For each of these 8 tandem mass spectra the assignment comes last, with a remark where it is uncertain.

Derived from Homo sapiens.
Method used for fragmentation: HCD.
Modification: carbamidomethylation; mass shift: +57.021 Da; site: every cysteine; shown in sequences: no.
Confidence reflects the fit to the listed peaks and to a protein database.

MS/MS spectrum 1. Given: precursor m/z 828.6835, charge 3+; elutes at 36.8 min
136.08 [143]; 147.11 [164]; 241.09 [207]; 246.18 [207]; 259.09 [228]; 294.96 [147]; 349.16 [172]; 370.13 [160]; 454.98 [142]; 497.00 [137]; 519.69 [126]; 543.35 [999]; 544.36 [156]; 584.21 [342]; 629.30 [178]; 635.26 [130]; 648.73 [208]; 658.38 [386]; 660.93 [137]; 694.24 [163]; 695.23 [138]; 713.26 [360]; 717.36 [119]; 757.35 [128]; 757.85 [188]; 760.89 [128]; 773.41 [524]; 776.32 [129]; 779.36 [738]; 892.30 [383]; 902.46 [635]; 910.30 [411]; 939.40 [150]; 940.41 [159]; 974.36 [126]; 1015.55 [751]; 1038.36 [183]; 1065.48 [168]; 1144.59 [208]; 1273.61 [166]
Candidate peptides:
- SHHDEMSEQEEELEDDPTVVK at M+1 (65%)
- SHHDEMSEQ[Deamidated]EEELEDDPTVVK (25%)
Organism: Homo sapiens
Ions assigned for the first candidate:
136.08 [143] [unassigned]; 147.11 [164] [y1]; 241.09 [207] [unassigned]; 246.18 [207] [y2]; 259.09 [228] [unassigned]; 294.96 [147] [unassigned]; 349.16 [172] [unassigned]; 370.13 [160] [unassigned]; 454.98 [142] [unassigned]; 497.00 [137] [unassigned]; 519.69 [126] [unassigned]; 543.35 [999] [y5]; 544.36 [156] [unassigned]; 584.21 [342] [unassigned]; 629.30 [178] [unassigned]; 635.26 [130] [unassigned]; 648.73 [208] [unassigned]; 658.38 [386] [y6]; 660.93 [137] [unassigned]; 694.24 [163] [unassigned]; 695.23 [138] [unassigned]; 713.26 [360] [unassigned]; 717.36 [119] [unassigned]; 757.35 [128] [y13-NH3^2]; 757.85 [188] [y13-NH3^2+i]; 760.89 [128] [unassigned]; 773.41 [524] [y7]; 776.32 [129] [unassigned]; 779.36 [738] [unassigned]; 892.30 [383] [unassigned]; 902.46 [635] [y8]; 910.30 [411] [unassigned]; 939.40 [150] [y16^2]; 940.41 [159] [unassigned]; 974.36 [126] [unassigned]; 1015.55 [751] [y9]; 1038.36 [183] [unassigned]; 1065.48 [168] [unassigned]; 1144.59 [208] [y10]; 1273.61 [166] [y11]

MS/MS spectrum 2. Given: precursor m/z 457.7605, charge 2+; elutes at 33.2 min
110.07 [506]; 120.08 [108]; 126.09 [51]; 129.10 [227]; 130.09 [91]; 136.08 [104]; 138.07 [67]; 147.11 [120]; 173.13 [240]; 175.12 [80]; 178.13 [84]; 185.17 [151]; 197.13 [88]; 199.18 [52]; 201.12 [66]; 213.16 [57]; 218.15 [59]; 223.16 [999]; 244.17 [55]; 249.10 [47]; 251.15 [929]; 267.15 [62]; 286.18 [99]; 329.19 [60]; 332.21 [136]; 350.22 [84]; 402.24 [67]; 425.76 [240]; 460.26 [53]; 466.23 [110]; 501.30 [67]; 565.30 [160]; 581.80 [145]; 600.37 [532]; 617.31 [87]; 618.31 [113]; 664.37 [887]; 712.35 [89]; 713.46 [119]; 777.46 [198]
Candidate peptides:
- HIVVTM[Oxidation]AK (99%)
Mods: oxidation on M6 | Intensity explained: 77% | Organism: Homo sapiens
Ions assigned:
110.07 [506] [imm. H]; 120.08 [108] [unassigned]; 126.09 [51] [unassigned]; 129.10 [227] [y1-H2O]; 130.09 [91] [y1-NH3]; 136.08 [104] [unassigned]; 138.07 [67] [unassigned]; 147.11 [120] [y1]; 173.13 [240] [unassigned]; 175.12 [80] [unassigned]; 178.13 [84] [unassigned]; 185.17 [151] [int. IV-CO]; 197.13 [88] [unassigned]; 199.18 [52] [unassigned]; 201.12 [66] [y2-NH3]; 213.16 [57] [int. IV]; 218.15 [59] [y2]; 223.16 [999] [a2]; 244.17 [55] [unassigned]; 249.10 [47] [unassigned]; 251.15 [929] [b2]; 267.15 [62] [unassigned]; 286.18 [99] [unassigned]; 329.19 [60] [unassigned]; 332.21 [136] [b3-H2O]; 350.22 [84] [b3]; 402.24 [67] [y4-CH4SO]; 425.76 [240] [prec-CH4SO^2]; 460.26 [53] [unassigned]; 466.23 [110] [y4]; 501.30 [67] [y5-CH4SO]; 565.30 [160] [y5]; 581.80 [145] [unassigned]; 600.37 [532] [y6-CH4SO]; 617.31 [87] [unassigned]; 618.31 [113] [unassigned]; 664.37 [887] [y6]; 712.35 [89] [unassigned]; 713.46 [119] [y7-CH4SO]; 777.46 [198] [y7]

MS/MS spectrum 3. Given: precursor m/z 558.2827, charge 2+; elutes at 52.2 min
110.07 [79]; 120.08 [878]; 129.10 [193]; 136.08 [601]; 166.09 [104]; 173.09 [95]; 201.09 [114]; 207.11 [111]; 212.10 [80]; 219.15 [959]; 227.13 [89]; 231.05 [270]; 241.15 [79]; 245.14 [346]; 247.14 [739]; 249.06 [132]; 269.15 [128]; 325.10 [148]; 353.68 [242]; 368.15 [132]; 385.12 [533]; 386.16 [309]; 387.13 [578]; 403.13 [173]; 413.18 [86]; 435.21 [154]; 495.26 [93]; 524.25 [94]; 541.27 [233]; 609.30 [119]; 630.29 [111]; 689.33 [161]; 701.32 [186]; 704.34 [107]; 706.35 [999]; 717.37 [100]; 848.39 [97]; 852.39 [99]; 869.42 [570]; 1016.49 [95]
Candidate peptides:
- VFYPNSNKF (99%)
Mods: none | Intensity explained: 60% | Organism: Homo sapiens
Ions assigned:
110.07 [79] [unassigned]; 120.08 [878] [imm. F]; 129.10 [193] [unassigned]; 136.08 [601] [imm. Y]; 166.09 [104] [y1]; 173.09 [95] [unassigned]; 201.09 [114] [unassigned]; 207.11 [111] [unassigned]; 212.10 [80] [int. PN]; 219.15 [959] [a2]; 227.13 [89] [unassigned]; 231.05 [270] [unassigned]; 241.15 [79] [unassigned]; 245.14 [346] [unassigned]; 247.14 [739] [b2]; 249.06 [132] [unassigned]; 269.15 [128] [unassigned]; 325.10 [148] [unassigned]; 353.68 [242] [y6^2]; 368.15 [132] [unassigned]; 385.12 [533] [unassigned]; 386.16 [309] [unassigned]; 387.13 [578] [unassigned]; 403.13 [173] [unassigned]; 413.18 [86] [int. PNSN]; 435.21 [154] [y7^2]; 495.26 [93] [y4]; 524.25 [94] [unassigned]; 541.27 [233] [int. PNSNK]; 609.30 [119] [y5]; 630.29 [111] [unassigned]; 689.33 [161] [y6-NH3]; 701.32 [186] [unassigned]; 704.34 [107] [unassigned]; 706.35 [999] [y6]; 717.37 [100] [unassigned]; 848.39 [97] [unassigned]; 852.39 [99] [y7-NH3]; 869.42 [570] [y7]; 1016.49 [95] [y8]

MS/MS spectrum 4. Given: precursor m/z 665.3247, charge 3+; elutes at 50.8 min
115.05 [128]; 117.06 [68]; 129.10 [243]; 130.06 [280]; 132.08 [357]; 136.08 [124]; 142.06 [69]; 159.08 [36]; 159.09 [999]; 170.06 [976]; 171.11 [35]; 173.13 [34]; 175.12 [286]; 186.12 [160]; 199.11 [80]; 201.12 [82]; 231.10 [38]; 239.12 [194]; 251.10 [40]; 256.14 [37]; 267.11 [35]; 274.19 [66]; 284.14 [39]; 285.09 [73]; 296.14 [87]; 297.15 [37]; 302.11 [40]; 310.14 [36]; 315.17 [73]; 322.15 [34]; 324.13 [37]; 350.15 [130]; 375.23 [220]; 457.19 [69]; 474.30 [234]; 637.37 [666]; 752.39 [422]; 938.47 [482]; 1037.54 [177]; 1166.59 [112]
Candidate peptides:
- WPTEEGKEVWDYVTVR (99%)
Mods: none | Intensity explained: 62% | Organism: Homo sapiens
Ions assigned:
115.05 [128] [unassigned]; 117.06 [68] [unassigned]; 129.10 [243] [unassigned]; 130.06 [280] [unassigned]; 132.08 [357] [unassigned]; 136.08 [124] [imm. Y]; 142.06 [69] [unassigned]; 159.08 [36] [unassigned]; 159.09 [999] [imm. W]; 170.06 [976] [unassigned]; 171.11 [35] [int. PT-CO]; 173.13 [34] [int. VT-CO]; 175.12 [286] [y1]; 186.12 [160] [int. GK]; 199.11 [80] [int. PT]; 201.12 [82] [int. VT]; 231.10 [38] [int. TE]; 239.12 [194] [unassigned]; 251.10 [40] [unassigned]; 256.14 [37] [a2]; 267.11 [35] [unassigned]; 274.19 [66] [y2]; 284.14 [39] [b2]; 285.09 [73] [unassigned]; 296.14 [87] [unassigned]; 297.15 [37] [int. EGK-H2O]; 302.11 [40] [int. WD]; 310.14 [36] [unassigned]; 315.17 [73] [int. EGK]; 322.15 [34] [unassigned]; 324.13 [37] [unassigned]; 350.15 [130] [unassigned]; 375.23 [220] [y3]; 457.19 [69] [int. PTEE]; 474.30 [234] [y4]; 637.37 [666] [y5]; 752.39 [422] [y6]; 938.47 [482] [y7]; 1037.54 [177] [y8]; 1166.59 [112] [y9]

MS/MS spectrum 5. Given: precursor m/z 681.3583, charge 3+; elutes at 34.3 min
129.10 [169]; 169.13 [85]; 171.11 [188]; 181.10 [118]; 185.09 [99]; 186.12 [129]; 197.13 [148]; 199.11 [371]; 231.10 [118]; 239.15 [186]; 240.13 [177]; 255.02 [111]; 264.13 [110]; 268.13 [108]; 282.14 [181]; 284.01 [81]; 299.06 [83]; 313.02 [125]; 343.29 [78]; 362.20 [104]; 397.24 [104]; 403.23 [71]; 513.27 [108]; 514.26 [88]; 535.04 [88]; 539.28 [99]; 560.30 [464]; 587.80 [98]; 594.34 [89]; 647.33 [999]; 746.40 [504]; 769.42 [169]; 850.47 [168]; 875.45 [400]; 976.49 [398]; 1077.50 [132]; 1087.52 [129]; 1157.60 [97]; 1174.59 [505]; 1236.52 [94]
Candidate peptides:
- QKPTTVNVPTTEVSPTSQK (99%)
Mods: none | Intensity explained: 72% | Organism: Homo sapiens
Ions assigned:
129.10 [169] [y1-H2O]; 169.13 [85] [int. VP-CO]; 171.11 [188] [int. PT-CO]; 181.10 [118] [int. PT-H2O]; 185.09 [99] [int. SP]; 186.12 [129] [unassigned]; 197.13 [148] [int. VP]; 199.11 [371] [int. PT]; 231.10 [118] [int. TE]; 239.15 [186] [b2-H2O]; 240.13 [177] [b2-NH3]; 255.02 [111] [unassigned]; 264.13 [110] [unassigned]; 268.13 [108] [unassigned]; 282.14 [181] [unassigned]; 284.01 [81] [unassigned]; 299.06 [83] [unassigned]; 313.02 [125] [unassigned]; 343.29 [78] [unassigned]; 362.20 [104] [y3]; 397.24 [104] [unassigned]; 403.23 [71] [unassigned]; 513.27 [108] [unassigned]; 514.26 [88] [unassigned]; 535.04 [88] [unassigned]; 539.28 [99] [unassigned]; 560.30 [464] [y5]; 587.80 [98] [y11^2]; 594.34 [89] [unassigned]; 647.33 [999] [y6]; 746.40 [504] [y7]; 769.42 [169] [b7]; 850.47 [168] [b8-H2O]; 875.45 [400] [y8]; 976.49 [398] [y9]; 1077.50 [132] [unassigned]; 1087.52 [129] [unassigned]; 1157.60 [97] [unassigned]; 1174.59 [505] [y11]; 1236.52 [94] [unassigned]

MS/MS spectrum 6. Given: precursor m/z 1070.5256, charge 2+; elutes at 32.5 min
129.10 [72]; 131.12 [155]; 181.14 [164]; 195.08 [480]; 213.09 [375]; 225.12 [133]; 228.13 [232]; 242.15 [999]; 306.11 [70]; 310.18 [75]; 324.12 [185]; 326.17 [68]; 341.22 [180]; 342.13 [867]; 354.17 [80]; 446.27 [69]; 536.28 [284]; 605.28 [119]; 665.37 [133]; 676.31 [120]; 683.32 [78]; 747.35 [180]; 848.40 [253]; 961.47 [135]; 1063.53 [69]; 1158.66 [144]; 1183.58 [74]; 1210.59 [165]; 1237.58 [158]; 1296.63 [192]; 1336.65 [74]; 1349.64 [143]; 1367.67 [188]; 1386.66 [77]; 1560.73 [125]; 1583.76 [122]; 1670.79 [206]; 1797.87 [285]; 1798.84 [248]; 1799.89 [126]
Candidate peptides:
- IQVQSSEASFTLTAAAEEEK at M+1 (90%)
Mods: none | Intensity explained: 45% | Organism: Homo sapiens
Ions assigned:
129.10 [72] [y1-H2O]; 131.12 [155] [unassigned]; 181.14 [164] [unassigned]; 195.08 [480] [unassigned]; 213.09 [375] [unassigned]; 225.12 [133] [b2-NH3]; 228.13 [232] [int. QV]; 242.15 [999] [b2]; 306.11 [70] [unassigned]; 310.18 [75] [unassigned]; 324.12 [185] [unassigned]; 326.17 [68] [unassigned]; 341.22 [180] [b3]; 342.13 [867] [unassigned]; 354.17 [80] [unassigned]; 446.27 [69] [unassigned]; 536.28 [284] [unassigned]; 605.28 [119] [y5]; 665.37 [133] [unassigned]; 676.31 [120] [y6]; 683.32 [78] [unassigned]; 747.35 [180] [y7]; 848.40 [253] [y8]; 961.47 [135] [y9]; 1063.53 [69] [unassigned]; 1158.66 [144] [unassigned]; 1183.58 [74] [unassigned]; 1210.59 [165] [unassigned]; 1237.58 [158] [unassigned]; 1296.63 [192] [y12]; 1336.65 [74] [unassigned]; 1349.64 [143] [y13-H2O]; 1367.67 [188] [y13]; 1386.66 [77] [unassigned]; 1560.73 [125] [unassigned]; 1583.76 [122] [y15]; 1670.79 [206] [y16]; 1797.87 [285] [unassigned]; 1798.84 [248] [y17]; 1799.89 [126] [unassigned]

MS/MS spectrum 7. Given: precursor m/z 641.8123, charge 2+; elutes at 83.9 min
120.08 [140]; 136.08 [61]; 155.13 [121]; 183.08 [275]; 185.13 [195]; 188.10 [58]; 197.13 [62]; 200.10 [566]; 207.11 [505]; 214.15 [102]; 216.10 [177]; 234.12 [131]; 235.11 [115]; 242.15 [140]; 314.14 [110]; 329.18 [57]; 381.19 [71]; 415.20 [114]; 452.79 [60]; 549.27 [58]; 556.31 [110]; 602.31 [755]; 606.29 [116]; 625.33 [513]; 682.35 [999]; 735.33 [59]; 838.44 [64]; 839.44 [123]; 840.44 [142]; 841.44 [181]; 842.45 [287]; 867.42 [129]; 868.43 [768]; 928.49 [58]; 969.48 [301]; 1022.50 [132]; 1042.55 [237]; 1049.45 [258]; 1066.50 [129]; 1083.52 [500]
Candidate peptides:
- [Carbamyl]-RNMRVYWNT (55%)
- QANMLKSEM[Oxidation]KS (20%)
Ions assigned for the first candidate:
120.08 [140] [unassigned]; 136.08 [61] [imm. Y]; 155.13 [121] [unassigned]; 183.08 [275] [unassigned]; 185.13 [195] [unassigned]; 188.10 [58] [unassigned]; 197.13 [62] [unassigned]; 200.10 [566] [unassigned]; 207.11 [505] [unassigned]; 214.15 [102] [unassigned]; 216.10 [177] [y2-H2O]; 234.12 [131] [unassigned]; 235.11 [115] [unassigned]; 242.15 [140] [unassigned]; 314.14 [110] [unassigned]; 329.18 [57] [unassigned]; 381.19 [71] [unassigned]; 415.20 [114] [unassigned]; 452.79 [60] [unassigned]; 549.27 [58] [unassigned]; 556.31 [110] [unassigned]; 602.31 [755] [unassigned]; 606.29 [116] [unassigned]; 625.33 [513] [unassigned]; 682.35 [999] [b5-H2O]; 735.33 [59] [unassigned]; 838.44 [64] [y6]; 839.44 [123] [unassigned]; 840.44 [142] [unassigned]; 841.44 [181] [unassigned]; 842.45 [287] [unassigned]; 867.42 [129] [unassigned]; 868.43 [768] [unassigned]; 928.49 [58] [unassigned]; 969.48 [301] [y7]; 1022.50 [132] [unassigned]; 1042.55 [237] [unassigned]; 1049.45 [258] [unassigned]; 1066.50 [129] [unassigned]; 1083.52 [500] [y8]

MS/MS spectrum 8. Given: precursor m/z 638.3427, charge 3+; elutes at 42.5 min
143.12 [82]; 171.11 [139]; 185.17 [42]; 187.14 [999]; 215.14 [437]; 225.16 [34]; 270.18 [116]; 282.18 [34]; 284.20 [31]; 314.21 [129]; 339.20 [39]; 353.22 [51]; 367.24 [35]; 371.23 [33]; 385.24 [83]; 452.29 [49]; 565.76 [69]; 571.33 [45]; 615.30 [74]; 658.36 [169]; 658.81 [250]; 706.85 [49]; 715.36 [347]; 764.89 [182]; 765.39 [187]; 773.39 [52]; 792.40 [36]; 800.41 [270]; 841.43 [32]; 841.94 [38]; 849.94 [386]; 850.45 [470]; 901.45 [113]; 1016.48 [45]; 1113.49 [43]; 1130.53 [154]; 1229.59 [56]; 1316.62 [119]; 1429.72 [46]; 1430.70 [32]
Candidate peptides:
- TIVAVLSVNDQDSGPNRK (99%)
Mods: none | Intensity explained: 94% | Organism: Homo sapiens
Ions assigned:
143.12 [82] [int. VA-CO]; 171.11 [139] [int. VA]; 185.17 [42] [unassigned]; 187.14 [999] [a2]; 215.14 [437] [b2]; 225.16 [34] [unassigned]; 270.18 [116] [int. VAV]; 282.18 [34] [unassigned]; 284.20 [31] [int. IVA]; 314.21 [129] [b3]; 339.20 [39] [unassigned]; 353.22 [51] [unassigned]; 367.24 [35] [b4-H2O]; 371.23 [33] [int. AVLS]; 385.24 [83] [b4]; 452.29 [49] [unassigned]; 565.76 [69] [y10^2]; 571.33 [45] [y5]; 615.30 [74] [y11^2]; 658.36 [169] [y6]; 658.81 [250] [y12^2]; 706.85 [49] [y13-NH3^2]; 715.36 [347] [y13^2]; 764.89 [182] [y14^2]; 765.39 [187] [y14^2+i]; 773.39 [52] [y7]; 792.40 [36] [unassigned]; 800.41 [270] [y15^2]; 841.43 [32] [y16-NH3^2]; 841.94 [38] [y16-NH3^2+i]; 849.94 [386] [y16^2]; 850.45 [470] [y16^2+i]; 901.45 [113] [y8]; 1016.48 [45] [y9]; 1113.49 [43] [y10-NH3]; 1130.53 [154] [y10]; 1229.59 [56] [y11]; 1316.62 [119] [y12]; 1429.72 [46] [y13]; 1430.70 [32] [unassigned]